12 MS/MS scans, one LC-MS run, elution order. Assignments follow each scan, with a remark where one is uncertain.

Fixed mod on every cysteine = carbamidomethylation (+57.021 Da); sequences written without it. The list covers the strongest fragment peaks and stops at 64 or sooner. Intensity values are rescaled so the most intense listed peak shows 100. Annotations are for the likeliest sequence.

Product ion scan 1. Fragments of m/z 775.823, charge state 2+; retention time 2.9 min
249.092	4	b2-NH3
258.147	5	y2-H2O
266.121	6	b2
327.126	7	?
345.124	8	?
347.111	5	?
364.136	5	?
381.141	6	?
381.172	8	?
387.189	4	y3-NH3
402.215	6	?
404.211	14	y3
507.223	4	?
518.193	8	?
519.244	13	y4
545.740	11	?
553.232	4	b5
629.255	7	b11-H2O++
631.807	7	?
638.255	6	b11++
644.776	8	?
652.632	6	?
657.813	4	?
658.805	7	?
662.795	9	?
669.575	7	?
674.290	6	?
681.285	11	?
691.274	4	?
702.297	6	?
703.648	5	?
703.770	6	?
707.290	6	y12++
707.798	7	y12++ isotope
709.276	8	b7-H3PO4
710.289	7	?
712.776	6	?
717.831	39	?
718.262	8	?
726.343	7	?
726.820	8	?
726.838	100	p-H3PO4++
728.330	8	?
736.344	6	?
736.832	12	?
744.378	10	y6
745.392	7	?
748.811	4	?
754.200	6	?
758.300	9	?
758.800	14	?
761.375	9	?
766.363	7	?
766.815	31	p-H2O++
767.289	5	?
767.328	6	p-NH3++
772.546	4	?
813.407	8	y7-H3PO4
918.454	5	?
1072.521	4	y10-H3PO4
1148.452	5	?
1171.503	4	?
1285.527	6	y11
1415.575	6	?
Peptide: HQDTASS(ph)PKDQEK
Estimated probability: 0.75
Alternative assignments: HQDTAS(ph)SPKDQEK (0.15); HQDT(ph)ASSPKDQEK (0.10)
The site of the modification is ambiguous.
Neutral mass: 1549.631 Da

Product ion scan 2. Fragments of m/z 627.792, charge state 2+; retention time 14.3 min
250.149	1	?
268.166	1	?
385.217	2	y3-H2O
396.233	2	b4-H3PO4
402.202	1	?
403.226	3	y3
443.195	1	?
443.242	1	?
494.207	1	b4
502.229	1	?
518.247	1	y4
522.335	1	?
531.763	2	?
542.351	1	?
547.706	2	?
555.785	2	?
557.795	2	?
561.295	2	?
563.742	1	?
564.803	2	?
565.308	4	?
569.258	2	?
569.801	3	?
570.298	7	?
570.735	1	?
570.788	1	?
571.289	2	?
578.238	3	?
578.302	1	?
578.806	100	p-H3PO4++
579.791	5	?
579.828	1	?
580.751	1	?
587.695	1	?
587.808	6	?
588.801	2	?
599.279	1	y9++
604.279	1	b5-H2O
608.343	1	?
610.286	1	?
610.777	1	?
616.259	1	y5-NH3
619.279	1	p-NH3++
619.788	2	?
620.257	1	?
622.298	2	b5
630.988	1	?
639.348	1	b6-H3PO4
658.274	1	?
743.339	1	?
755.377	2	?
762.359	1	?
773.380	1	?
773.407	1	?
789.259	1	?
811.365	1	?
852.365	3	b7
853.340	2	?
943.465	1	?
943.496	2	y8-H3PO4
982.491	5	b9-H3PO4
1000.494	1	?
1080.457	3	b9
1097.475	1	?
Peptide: GRLS(ph)KDDIDR
Estimated probability: 0.99
Alternative assignments: nothing close
Neutral mass: 1253.569 Da

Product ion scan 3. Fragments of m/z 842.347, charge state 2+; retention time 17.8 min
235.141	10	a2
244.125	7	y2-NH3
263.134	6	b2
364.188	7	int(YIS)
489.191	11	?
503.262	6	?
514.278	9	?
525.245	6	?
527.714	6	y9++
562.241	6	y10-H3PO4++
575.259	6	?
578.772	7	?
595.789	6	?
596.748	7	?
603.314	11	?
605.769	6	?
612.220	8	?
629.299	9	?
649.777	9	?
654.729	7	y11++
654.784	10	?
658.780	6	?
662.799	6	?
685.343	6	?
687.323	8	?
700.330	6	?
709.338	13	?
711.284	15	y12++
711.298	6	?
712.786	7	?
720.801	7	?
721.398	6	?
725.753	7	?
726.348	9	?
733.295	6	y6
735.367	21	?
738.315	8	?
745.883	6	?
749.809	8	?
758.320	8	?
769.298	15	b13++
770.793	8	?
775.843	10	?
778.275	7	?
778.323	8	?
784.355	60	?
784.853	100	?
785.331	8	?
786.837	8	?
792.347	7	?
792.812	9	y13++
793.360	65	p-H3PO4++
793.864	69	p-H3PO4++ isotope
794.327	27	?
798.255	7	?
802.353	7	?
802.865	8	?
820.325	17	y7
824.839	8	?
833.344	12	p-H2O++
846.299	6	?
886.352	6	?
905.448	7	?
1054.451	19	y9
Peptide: VYISS(ph)PHSS(ph)PAHNK
Estimated probability: 0.80
Alternative assignments: VYISS(ph)PHS(ph)SPAHNK (0.10); VYIS(ph)SPHSS(ph)PAHNK (0.05)
The site of the modification is ambiguous.
Neutral mass: 1682.679 Da

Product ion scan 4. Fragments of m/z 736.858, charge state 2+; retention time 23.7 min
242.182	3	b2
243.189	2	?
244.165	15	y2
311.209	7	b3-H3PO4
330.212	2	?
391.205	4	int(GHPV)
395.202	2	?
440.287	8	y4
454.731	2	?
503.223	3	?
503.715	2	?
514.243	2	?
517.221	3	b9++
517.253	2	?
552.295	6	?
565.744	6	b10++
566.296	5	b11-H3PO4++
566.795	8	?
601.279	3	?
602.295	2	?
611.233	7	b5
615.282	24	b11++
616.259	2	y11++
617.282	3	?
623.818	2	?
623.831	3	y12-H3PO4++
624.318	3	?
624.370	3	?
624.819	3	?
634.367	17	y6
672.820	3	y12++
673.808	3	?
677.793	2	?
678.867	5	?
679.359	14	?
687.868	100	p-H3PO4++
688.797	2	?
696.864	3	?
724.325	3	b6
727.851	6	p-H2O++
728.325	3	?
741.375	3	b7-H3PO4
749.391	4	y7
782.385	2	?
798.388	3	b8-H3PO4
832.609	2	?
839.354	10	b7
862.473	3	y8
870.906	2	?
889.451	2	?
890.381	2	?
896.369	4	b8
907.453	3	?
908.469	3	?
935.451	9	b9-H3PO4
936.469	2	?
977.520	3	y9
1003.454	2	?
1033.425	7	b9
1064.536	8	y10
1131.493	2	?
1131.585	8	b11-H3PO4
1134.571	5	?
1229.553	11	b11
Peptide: KIS(ph)SDLDGHPVPK
Estimated probability: 0.98
Alternative assignments: nothing close
Neutral mass: 1471.701 Da

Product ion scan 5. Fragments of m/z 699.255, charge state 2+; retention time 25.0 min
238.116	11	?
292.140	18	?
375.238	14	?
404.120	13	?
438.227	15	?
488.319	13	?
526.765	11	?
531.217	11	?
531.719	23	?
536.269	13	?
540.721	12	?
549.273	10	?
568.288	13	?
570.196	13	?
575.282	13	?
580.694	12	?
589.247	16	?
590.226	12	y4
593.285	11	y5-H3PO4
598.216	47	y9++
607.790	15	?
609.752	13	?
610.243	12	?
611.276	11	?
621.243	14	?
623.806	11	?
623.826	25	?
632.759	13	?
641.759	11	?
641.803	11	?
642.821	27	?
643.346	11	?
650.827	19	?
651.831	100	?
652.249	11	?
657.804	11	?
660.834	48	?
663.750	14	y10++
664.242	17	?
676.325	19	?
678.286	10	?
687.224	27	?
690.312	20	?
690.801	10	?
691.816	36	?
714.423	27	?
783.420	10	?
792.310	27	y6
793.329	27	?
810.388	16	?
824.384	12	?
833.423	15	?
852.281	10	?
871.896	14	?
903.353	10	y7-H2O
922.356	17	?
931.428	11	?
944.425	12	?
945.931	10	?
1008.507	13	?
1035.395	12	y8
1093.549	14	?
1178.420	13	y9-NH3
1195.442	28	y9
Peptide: AMCNETTS(ph)FEK
Estimated probability: 0.90
Alternative assignments: AMCNETT(ph)SFEK (0.10)
The site of the modification is ambiguous.
Neutral mass: 1396.495 Da

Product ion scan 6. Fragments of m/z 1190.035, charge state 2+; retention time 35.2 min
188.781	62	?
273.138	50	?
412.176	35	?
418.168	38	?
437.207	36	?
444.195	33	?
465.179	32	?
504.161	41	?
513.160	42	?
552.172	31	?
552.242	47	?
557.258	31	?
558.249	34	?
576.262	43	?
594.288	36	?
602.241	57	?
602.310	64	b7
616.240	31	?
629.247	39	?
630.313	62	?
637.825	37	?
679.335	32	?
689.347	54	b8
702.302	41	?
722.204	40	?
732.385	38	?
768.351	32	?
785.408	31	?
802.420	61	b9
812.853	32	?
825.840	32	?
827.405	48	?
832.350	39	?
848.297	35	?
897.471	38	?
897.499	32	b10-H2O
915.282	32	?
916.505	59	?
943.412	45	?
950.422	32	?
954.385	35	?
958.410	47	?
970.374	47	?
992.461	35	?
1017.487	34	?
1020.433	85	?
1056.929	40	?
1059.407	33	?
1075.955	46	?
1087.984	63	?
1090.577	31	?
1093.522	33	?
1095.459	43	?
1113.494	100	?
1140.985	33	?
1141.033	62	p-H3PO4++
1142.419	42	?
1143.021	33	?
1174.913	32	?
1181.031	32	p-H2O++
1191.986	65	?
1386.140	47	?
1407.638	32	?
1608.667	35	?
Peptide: IISGSSGSLLSSGSQESDSS(ph)QSAK
Estimated probability: 0.20
Alternative assignments: IISGSSGSLLSSGSQESDSSQS(ph)AK (0.15); IISGSSGSLLSSGSQESDS(ph)SQSAK (0.10); IISGSSGSLLSSGSQES(ph)DSSQSAK (0.10)
The site of the modification is ambiguous.
Neutral mass: 2378.055 Da

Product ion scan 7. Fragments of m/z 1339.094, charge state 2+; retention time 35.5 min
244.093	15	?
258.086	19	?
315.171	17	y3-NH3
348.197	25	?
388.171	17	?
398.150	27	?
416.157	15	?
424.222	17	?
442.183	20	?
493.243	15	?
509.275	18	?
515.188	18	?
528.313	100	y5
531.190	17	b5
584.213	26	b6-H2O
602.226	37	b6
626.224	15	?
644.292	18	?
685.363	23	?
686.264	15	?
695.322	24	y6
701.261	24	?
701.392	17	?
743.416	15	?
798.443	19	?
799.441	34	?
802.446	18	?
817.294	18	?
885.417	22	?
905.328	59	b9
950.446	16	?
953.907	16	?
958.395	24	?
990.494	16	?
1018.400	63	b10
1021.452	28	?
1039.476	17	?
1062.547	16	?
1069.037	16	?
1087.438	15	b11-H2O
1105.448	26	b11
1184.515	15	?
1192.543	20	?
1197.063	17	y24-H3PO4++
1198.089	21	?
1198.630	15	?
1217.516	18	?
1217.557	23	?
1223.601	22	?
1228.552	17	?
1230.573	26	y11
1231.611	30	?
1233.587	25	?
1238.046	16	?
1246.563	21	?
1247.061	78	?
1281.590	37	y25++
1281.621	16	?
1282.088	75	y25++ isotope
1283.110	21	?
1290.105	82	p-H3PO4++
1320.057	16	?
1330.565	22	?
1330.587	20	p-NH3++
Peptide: DAPCSASSELSGPSTPLHTSS(ph)PVQGK
Estimated probability: 0.65
Alternative assignments: DAPCSASSELSGPSTPLHTS(ph)SPVQGK (0.10); DAPCSASSELSGPSTPLHT(ph)SSPVQGK (0.10)
The site of the modification is ambiguous.
Neutral mass: 2676.173 Da

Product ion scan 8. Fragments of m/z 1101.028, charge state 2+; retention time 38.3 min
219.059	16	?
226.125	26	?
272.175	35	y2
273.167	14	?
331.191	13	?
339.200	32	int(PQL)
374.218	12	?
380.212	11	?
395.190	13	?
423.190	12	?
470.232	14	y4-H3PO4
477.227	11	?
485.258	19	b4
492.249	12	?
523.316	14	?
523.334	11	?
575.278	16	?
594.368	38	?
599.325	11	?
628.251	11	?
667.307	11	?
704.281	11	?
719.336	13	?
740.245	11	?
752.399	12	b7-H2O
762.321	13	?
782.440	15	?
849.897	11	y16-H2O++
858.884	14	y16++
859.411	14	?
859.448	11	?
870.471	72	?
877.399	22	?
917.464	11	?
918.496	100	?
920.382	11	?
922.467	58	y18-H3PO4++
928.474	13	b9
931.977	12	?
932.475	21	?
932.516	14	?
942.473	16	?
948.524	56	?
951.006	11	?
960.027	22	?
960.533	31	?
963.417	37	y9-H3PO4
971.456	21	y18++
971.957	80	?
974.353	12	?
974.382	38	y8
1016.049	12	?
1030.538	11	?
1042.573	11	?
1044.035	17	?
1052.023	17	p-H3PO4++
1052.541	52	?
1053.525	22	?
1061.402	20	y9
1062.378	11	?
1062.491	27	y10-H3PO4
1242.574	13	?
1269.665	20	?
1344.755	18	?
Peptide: KMPQLTASAIVSPHGDES(ph)PR
Estimated probability: 0.90
Alternative assignments: nothing close
Neutral mass: 2200.041 Da

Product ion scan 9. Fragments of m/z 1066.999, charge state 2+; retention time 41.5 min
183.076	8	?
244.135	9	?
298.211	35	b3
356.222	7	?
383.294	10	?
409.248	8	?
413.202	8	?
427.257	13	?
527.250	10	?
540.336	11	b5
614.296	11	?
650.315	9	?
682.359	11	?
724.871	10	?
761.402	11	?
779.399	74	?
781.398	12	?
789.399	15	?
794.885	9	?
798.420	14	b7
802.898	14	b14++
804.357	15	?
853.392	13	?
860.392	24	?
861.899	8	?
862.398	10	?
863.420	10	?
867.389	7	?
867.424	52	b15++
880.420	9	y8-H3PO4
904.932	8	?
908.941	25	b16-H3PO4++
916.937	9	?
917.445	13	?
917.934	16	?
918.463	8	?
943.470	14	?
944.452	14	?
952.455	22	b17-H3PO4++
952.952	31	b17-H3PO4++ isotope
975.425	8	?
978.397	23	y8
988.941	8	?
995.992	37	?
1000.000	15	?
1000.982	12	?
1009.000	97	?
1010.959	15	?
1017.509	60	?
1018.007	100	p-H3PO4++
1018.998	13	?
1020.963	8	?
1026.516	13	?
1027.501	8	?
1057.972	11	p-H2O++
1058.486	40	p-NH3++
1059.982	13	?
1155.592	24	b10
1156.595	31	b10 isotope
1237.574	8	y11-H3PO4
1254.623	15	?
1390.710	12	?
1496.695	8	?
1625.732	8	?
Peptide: IALLEEENSRPHTNET(ph)SL
Estimated probability: 0.65
Alternative assignments: IALLEEENSRPHTNETS(ph)L (0.25)
The site of the modification is ambiguous.
Neutral mass: 2131.983 Da

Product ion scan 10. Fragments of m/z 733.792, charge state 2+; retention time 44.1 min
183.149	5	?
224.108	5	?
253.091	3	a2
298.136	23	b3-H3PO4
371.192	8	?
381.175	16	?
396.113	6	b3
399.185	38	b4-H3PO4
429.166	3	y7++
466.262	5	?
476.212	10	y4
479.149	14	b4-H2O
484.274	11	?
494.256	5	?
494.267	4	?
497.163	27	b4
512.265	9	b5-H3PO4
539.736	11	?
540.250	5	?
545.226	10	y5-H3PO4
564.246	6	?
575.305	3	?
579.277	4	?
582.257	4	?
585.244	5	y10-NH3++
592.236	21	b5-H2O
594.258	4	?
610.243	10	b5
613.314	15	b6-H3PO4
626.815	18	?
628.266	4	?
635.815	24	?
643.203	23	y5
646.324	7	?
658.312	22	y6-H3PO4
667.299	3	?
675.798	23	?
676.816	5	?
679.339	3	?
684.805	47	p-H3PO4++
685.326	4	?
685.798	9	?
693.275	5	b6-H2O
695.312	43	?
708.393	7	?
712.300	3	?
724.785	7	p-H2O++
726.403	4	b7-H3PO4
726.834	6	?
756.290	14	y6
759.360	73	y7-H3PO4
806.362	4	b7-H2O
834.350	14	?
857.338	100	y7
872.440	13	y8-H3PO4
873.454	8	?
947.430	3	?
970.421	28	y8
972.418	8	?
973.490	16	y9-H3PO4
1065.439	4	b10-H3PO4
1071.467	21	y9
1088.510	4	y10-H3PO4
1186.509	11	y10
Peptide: S(ph)LDTITLS(ph)GDER
Estimated probability: 0.99
Alternative assignments: nothing close
Neutral mass: 1465.569 Da

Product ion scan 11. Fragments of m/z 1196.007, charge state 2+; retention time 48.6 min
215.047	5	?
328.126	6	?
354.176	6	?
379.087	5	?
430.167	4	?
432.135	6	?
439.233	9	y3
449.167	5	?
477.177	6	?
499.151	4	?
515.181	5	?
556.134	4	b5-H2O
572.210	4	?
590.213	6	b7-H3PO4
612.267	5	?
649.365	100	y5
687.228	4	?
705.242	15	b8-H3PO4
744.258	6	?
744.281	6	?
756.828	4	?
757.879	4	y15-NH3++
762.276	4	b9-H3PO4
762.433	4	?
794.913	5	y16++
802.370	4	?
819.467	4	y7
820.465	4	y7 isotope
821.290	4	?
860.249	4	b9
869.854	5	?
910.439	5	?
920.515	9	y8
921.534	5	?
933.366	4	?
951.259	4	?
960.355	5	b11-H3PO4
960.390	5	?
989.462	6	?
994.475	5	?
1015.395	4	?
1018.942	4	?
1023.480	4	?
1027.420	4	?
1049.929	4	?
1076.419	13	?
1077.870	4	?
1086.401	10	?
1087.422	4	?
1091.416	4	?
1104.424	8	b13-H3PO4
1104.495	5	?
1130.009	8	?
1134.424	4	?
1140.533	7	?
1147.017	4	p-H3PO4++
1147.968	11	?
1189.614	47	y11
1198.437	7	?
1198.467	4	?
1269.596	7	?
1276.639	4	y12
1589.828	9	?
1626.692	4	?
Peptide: GS(ph)FSDGGDGPTGSPGDTGIPLTYR
Estimated probability: 0.45
Alternative assignments: GSFS(ph)DGGDGPTGSPGDTGIPLTYR (0.40)
The site of the modification is ambiguous.
Neutral mass: 2389.999 Da

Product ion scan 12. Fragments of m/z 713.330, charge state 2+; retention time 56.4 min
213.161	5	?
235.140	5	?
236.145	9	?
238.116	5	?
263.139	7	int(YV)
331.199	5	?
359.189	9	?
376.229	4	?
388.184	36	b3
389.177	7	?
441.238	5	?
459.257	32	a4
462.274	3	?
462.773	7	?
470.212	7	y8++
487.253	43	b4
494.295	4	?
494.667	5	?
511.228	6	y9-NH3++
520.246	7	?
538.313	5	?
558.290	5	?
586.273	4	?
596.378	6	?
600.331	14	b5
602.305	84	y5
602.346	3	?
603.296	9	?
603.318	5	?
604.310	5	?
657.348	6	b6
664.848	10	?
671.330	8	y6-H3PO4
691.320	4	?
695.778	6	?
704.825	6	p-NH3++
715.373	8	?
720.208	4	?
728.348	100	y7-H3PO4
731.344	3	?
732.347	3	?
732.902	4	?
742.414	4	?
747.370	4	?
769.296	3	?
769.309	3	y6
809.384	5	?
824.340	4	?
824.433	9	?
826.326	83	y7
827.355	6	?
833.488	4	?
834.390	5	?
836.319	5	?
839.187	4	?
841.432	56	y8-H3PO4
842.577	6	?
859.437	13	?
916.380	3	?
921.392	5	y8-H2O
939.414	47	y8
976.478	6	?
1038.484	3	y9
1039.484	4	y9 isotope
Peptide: (pyro)-QLYVLGS(ph)PAMQR
Estimated probability: 0.90
Alternative assignments: nothing close
Neutral mass: 1424.645 Da

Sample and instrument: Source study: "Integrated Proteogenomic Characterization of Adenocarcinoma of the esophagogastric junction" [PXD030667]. The specimen is from Homo sapiens. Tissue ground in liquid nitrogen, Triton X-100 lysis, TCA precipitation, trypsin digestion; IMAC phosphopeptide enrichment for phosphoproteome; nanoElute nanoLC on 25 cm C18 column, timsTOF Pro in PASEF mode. The digesting enzyme was trypsin.